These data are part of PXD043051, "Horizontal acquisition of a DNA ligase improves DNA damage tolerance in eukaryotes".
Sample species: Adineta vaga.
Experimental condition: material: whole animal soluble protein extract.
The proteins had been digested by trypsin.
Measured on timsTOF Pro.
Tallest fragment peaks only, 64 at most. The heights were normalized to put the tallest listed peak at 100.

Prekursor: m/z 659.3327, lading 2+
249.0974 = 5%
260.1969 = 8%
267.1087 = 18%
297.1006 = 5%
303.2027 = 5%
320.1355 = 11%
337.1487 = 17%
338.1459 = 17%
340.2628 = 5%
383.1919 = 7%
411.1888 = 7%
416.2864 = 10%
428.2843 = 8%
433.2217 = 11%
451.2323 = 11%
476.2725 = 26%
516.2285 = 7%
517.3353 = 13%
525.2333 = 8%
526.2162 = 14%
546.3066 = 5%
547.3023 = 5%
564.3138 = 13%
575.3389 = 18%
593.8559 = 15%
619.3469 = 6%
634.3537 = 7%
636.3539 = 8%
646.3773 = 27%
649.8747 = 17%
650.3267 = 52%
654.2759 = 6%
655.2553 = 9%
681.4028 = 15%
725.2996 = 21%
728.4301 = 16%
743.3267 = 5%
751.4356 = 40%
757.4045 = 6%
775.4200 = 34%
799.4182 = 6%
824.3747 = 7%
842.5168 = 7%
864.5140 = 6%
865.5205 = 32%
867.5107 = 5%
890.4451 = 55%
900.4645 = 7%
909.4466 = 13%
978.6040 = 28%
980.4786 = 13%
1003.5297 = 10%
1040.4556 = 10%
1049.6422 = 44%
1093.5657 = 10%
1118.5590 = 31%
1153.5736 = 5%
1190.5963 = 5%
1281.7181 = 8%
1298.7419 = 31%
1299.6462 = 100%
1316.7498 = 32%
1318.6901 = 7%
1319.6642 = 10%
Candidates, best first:
- QADLDEAVSELK, 99%
Chemical formula: C55H92N14O23
Calculated monoisotopic mass: 1316.6460 Da
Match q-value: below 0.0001
Neutral mass: 1316.651 Da
Order not fixed by the main ion series: Q1-A2, S9-E10, L11-K12
Interpreted peaks:
260.1969 → y2
476.2725 → y4
575.3389 → y5
646.3773 → y6
775.4200 → y7
890.4451 → y8
1003.5297 → y9
1118.5590 → y10
743.3267 → b7
757.4045 → y7-18
411.1888 → b4-17
525.2333 → b5-18
526.2162 → b5-17
654.2759 → b6-18
655.2553 → b6-17
824.3747 → b8-18
1040.4556 → b10-18
650.3267 → precursor-18^2+